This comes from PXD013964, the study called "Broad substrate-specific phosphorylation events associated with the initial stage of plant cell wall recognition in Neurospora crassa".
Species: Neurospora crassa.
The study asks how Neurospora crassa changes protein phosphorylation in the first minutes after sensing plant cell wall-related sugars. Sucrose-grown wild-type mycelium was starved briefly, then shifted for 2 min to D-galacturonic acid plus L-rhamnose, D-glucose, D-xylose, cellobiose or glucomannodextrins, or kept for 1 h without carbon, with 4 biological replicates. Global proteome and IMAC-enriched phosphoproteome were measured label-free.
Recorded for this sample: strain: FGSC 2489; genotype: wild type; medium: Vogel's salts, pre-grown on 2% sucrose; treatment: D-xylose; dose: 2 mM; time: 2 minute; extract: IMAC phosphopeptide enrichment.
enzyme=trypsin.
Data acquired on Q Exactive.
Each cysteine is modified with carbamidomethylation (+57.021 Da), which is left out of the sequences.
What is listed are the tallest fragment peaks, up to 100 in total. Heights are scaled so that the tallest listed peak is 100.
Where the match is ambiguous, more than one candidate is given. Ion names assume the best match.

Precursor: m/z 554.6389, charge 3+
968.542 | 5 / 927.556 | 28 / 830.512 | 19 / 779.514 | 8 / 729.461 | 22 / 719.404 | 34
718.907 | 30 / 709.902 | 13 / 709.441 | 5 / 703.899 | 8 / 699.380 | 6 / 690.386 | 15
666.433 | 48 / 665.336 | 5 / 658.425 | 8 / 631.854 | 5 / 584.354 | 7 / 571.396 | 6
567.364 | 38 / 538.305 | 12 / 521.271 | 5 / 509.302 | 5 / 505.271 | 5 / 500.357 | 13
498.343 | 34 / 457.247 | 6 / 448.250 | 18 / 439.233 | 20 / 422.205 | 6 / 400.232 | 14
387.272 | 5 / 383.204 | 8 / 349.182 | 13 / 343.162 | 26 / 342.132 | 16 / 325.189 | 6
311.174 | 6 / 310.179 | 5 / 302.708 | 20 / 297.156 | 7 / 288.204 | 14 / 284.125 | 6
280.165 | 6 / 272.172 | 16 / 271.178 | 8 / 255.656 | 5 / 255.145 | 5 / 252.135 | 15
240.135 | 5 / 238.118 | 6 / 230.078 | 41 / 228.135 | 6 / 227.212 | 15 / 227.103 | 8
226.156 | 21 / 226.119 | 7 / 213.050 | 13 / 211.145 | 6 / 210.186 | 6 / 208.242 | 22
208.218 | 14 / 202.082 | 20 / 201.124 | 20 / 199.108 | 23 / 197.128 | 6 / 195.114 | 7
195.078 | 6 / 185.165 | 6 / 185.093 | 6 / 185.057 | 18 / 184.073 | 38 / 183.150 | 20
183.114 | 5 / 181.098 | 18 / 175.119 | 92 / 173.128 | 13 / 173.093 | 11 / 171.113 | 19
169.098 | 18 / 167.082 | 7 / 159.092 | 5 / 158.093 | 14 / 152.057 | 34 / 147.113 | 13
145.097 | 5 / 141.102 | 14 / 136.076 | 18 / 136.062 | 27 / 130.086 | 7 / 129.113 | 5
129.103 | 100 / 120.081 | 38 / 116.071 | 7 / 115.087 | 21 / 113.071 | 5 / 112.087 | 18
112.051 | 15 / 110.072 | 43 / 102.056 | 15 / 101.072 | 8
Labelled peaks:
y1 +R	175.119
y2 +I	288.204
y3 +V	387.272
y4 +L	500.357
y5 +A	571.396
y6 +S	658.425
y7 +A	729.461
y8 +T	830.512
y9 +P	927.556
y1-NH3	158.093
y2-NH3	271.178
b5-H3PO4	439.233
b6-H3PO4	538.305
a1	101.072
imm. R-NH3	112.087
imm. R	129.113
Interpretation: QAAVS[Phospho]VVPTASALVIR
How sure: 99%
Molecular formula: C70H125N20O24P
Error: +2.1 ppm
Bonds covered: 9 of 15
Protein's organism: Neurospora crassa
Measured neutral mass: 1660.895 Da
Order not shown by the fragments: Q1-V7